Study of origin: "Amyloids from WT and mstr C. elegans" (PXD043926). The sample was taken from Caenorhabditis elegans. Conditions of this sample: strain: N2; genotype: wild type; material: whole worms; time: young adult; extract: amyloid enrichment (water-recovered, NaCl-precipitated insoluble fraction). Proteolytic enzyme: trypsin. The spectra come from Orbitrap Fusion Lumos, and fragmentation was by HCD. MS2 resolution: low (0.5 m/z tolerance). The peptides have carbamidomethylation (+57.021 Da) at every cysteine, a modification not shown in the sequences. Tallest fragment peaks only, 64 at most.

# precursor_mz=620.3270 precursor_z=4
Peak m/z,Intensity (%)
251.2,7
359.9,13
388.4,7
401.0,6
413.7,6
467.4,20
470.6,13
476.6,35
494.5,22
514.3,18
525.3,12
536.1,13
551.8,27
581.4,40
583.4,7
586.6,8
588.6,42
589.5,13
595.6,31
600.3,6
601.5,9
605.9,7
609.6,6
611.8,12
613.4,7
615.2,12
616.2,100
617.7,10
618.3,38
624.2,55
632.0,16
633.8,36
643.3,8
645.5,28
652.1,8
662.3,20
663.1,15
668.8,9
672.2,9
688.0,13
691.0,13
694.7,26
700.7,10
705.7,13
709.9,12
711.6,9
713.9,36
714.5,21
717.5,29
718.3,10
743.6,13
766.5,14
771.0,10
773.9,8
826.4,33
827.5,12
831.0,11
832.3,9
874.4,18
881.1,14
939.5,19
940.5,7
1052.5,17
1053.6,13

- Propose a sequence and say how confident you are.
  ERLPGASDIIHIKDSAGHSFATR 99%

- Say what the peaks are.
  y6^2 at 359.9; y7^2 at 388.4; b8^2 at 413.7; y9^2 at 467.4; b9^2 or y13-H2O^3 at 470.6; y13^3 at 476.6; y4 at 494.5; y14^3 at 514.3; y15^3 at 551.8; y5 at 581.4; y11^2 at 588.6; b11^2 at 595.6; precursor-H2O^4 at 616.2; b6 at 624.2; b18^3 at 633.8; y12^2 at 645.5; b12^2 at 652.1; b7 or b20^3 at 711.6; y13^2 at 713.9; b8 at 826.4; b8 iso1 at 827.5; b17^2 at 881.1; b9 at 939.5; b9 iso1 at 940.5; b10 at 1052.5; b10 iso1 at 1053.6